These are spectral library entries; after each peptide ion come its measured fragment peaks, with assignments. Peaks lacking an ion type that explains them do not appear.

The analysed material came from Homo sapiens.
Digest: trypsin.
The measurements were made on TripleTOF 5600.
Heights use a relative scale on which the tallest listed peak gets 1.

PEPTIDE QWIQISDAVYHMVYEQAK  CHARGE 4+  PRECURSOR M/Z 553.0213
84.046|0.288 [E-H2O immonium]
86.098|1.000 [L/I immonium]
218.150|0.206 [y2]
273.133|0.165 [int. YH-CO]
274.103|0.288 [int. SDA]
287.151|0.207 [a2]
297.132|0.248 [b2-H2O]
298.120|0.176 [b2-NH3]
301.129|0.247 [int. YH]
315.143|0.617 [b2]
428.233|0.632 [b3]
432.166|0.206 [int. YHM]
503.252|0.299 [y8++]
538.287|0.457 [b4-H2O]
539.264|0.329 [b4-NH3]
556.296|0.498 [b4]
584.772|0.206 [y9++]
638.304|0.409 [y5]
669.363|0.258 [b5]
727.347|0.540 [y12++]
737.393|0.329 [y6]
770.865|0.659 [y13++]
868.418|0.370 [y7]
1005.463|0.352 [y8]
1168.539|0.206 [y9]
Match probability: 0.99

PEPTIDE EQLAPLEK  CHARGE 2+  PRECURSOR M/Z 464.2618
84.082|0.031 [K-NH3 immonium]
86.099|0.088 [L/I immonium]
102.053|0.028 [a1]
147.113|0.034 [y1]
230.114|0.056 [a2]
240.101|0.258 [b2-H2O]
241.086|0.031 [b2-NH3]
258.104|0.071 [b2]
258.144|0.142 [y2-H2O]
276.160|0.111 [y2]
282.184|0.023 [int. LAP]
335.713|0.023 [y6++]
353.176|0.216 [b3-H2O]
389.236|0.062 [y3]
411.224|0.036 [int. APLE]
424.221|0.102 [b4-H2O]
486.298|1.000 [y4]
539.314|0.049 [y5-H2O]
557.334|0.482 [y5]
670.420|0.302 [y6]
781.455|0.039 [y7-NH3]
Match probability: 0.99

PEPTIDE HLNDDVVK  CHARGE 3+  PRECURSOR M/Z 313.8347
84.081|0.099 [K-NH3 immonium]
88.039|0.151 [D immonium]
110.072|0.105 [H immonium]
129.102|0.117 [y1-H2O]
130.086|0.110 [y1-NH3]
147.112|0.283 [y1]
171.149|0.039 [int. VV-CO]
199.145|0.028 [int. VV]
223.152|0.137 [a2]
228.170|0.041 [y2-H2O]
246.182|0.772 [y2]
251.152|0.176 [b2]
298.130|0.114 [b5++]
307.831|0.037 [p-H2O+++]
308.159|0.034 [p-NH3+++]
343.159|0.028 [int. LND]
345.248|0.490 [y3]
347.182|0.285 [b3-H2O]
347.662|0.043 [b6++]
365.191|0.215 [b3]
442.267|0.034 [y4-H2O]
460.283|0.123 [y4]
463.186|0.037 [b4-NH3]
480.218|1.000 [b4]
575.305|0.050 [y5]
578.229|0.130 [b5-NH3]
595.248|0.853 [b5]
694.322|0.041 [b6]
Match probability: 0.99

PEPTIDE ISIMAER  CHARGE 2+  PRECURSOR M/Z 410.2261
86.096|0.627 [L/I immonium]
173.130|0.237 [a2]
175.117|0.206 [y1]
201.125|0.371 [b2]
304.167|0.143 [y2]
310.172|0.349 [y5++]
375.203|0.279 [y3]
506.247|0.417 [y4]
619.330|1.000 [y5]
706.357|0.930 [y6]
Match probability: 0.99